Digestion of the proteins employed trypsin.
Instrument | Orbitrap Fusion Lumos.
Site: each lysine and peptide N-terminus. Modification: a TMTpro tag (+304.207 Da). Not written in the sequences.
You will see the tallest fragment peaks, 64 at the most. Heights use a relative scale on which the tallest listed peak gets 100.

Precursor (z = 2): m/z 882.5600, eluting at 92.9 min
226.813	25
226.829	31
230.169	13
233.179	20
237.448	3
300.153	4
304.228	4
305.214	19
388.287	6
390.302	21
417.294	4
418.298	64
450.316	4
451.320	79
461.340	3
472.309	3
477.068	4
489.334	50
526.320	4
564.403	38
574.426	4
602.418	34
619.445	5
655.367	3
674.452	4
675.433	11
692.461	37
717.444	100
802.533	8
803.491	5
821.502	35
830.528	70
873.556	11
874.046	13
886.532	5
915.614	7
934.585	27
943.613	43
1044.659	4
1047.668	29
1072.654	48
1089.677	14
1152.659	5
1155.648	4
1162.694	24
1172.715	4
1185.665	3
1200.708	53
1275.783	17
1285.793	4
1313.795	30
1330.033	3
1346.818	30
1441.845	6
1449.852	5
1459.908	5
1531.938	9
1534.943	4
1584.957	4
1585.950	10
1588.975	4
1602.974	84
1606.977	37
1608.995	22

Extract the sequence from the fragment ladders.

The precursor at m/z 882.5600, charge 2+, has a neutral mass of 1763.105 Da.

y ions, from the C-terminus, starting at water plus a proton (19.018):
y1 451.320: +432.302 = K(+304.21)
y2 564.403: +113.083 = L/I
y3 692.461: +128.058 = Q
y4 821.502: +129.041 = E
y5 934.585: +113.083 = L/I
y6 1047.668: +113.083 = L/I
y7 1162.694: +115.026 = D
y8 1275.783: +113.089 = L/I
y9 1346.818: +71.035 = A
From the final y ion to the full peptide (MH+): 417.29 = L/I with the terminal +304.21

The b ladder begins at 1.007 (a proton) and is read from the N-terminus:
b1 418.298: +417.291 = L/I with the terminal +304.21
b2 489.334: +71.036 = A
b3 602.418: +113.084 = L/I
b4 717.444: +115.026 = D
b5 830.528: +113.084 = L/I
b6 943.613: +113.085 = L/I
b7 1072.654: +129.041 = E
b8 1200.708: +128.054 = Q
b9 1313.795: +113.087 = L/I
Subtracting water and the last b ion from MH+: 432.31 = K(+304.21)

Spectrum assigned to LALDLLEQIK (calc. 1763.105 Da). Telling L from I takes more than these masses.

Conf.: 0.99
Annotated peaks: 300.15 (ALD internal); 305.21 (whole tag); 390.30 (a(1)); 418.30 (b(1)); 451.32 (y(1)); 461.34 (a(2)); 489.33 (b(2)); 564.40 (y(2)); 574.43 (a(3)); 602.42 (b(3)); 674.45 (y(3)-H2O); 675.43 (y(3)-NH3); 692.46 (y(3)); 717.44 (b(4)); 802.53 (a(5)); 803.49 (y(4)-H2O); 821.50 (y(4)); 830.53 (b(5)); 873.56 (prec-H2O++); 874.05 (prec-NH3++); 915.61 (a(6)); 934.59 (y(5)); 943.61 (b(6)); 1044.66 (a(7)); 1047.67 (y(6)); 1072.65 (b(7)); 1162.69 (y(7)); 1172.72 (a(8)); 1200.71 (b(8)); 1275.78 (y(8)); 1285.79 (a(9)); 1313.80 (b(9)); 1346.82 (y(9))